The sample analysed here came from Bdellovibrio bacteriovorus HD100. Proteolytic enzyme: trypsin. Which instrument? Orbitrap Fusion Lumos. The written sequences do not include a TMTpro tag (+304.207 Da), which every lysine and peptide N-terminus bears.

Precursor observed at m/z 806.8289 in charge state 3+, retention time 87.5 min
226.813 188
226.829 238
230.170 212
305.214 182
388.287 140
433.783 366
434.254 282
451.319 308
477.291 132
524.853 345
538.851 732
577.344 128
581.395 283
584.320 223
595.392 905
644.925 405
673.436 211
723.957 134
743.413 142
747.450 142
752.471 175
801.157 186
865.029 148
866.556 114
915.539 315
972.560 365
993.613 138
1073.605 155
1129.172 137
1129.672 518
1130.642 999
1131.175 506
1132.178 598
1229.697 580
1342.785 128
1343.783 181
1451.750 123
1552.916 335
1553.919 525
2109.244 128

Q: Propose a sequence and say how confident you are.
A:
1) EKPLIVGTGPAGLFAALR (99%)

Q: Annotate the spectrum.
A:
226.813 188 unassigned
226.829 238 unassigned
230.170 212 unassigned
305.214 182 whole tag
388.287 140 unassigned
433.783 366 b2^2+
434.254 282 b1
451.319 308 unassigned
477.291 132 unassigned
524.853 345 unassigned
538.851 732 b4^2+
577.344 128 y5
581.395 283 unassigned
584.320 223 unassigned
595.392 905 b5^2+
644.925 405 b6^2+
673.436 211 b7^2+
723.957 134 b8^2+
743.413 142 unassigned
747.450 142 y7
752.471 175 b9^2+
801.157 186 prec-NH3^3+
865.029 148 b12^2+
866.556 114 b2
915.539 315 y9
972.560 365 y10
993.613 138 unassigned
1073.605 155 y11
1129.172 137 unassigned
1129.672 518 unassigned
1130.642 999 unassigned
1131.175 506 unassigned
1132.178 598 unassigned
1229.697 580 y13
1342.785 128 y14
1343.783 181 y14 M+1
1451.750 123 unassigned
1552.916 335 y16
1553.919 525 y16 M+1
2109.244 128 unassigned

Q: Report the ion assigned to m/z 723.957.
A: m/z 723.957 represents b8^2+, namely the first 8 residues (EKPLIVGT), charge 2+.

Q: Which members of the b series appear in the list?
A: b1, b2, b4, b5, b6, b7, b8, b9 and b12.

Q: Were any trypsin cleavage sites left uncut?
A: No missed cleavages.

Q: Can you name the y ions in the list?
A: y5, y7, y9, y10, y11, y13, y14 and y16.